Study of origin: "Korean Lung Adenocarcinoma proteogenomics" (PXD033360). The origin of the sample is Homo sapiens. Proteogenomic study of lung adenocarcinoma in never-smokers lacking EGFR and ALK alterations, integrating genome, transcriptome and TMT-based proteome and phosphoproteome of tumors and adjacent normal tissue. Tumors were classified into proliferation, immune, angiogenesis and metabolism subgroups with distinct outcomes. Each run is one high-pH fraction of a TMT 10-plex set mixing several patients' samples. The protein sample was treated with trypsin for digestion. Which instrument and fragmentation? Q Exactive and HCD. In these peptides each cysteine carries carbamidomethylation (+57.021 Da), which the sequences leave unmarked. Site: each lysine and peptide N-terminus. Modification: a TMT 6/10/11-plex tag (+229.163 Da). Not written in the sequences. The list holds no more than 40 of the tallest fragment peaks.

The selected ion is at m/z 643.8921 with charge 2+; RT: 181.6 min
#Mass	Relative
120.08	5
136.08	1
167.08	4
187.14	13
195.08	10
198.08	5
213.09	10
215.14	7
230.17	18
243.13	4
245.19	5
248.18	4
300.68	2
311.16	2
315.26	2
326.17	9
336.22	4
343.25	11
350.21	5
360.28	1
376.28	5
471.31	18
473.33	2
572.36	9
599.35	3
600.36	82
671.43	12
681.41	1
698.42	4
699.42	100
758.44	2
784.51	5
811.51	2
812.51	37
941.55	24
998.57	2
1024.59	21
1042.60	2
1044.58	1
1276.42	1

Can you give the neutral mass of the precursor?
1285.770 Da, which is the difference m/z − 1.00728 multiplied by 2.

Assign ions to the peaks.
245.19 is y2 +LL, 343.25 is b1 +L, 471.31 is b2 +Q, 600.36 is b3 +E, 699.42 is b4 +V, 812.51 is b5 +I, 941.55 is b6 +E, 1042.60 is b7 +T, 681.41 is b4-H2O, 1024.59 is b7-H2O, 315.26 is a1, 572.36 is a3, 671.43 is a4, 784.51 is a5, 187.14 is internal-TL-CO, 215.14 is internal-TL, 243.13 is internal-IE, 230.17 is intact tag

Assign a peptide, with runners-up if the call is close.
#1 LQEVIETLL (prob. 99%)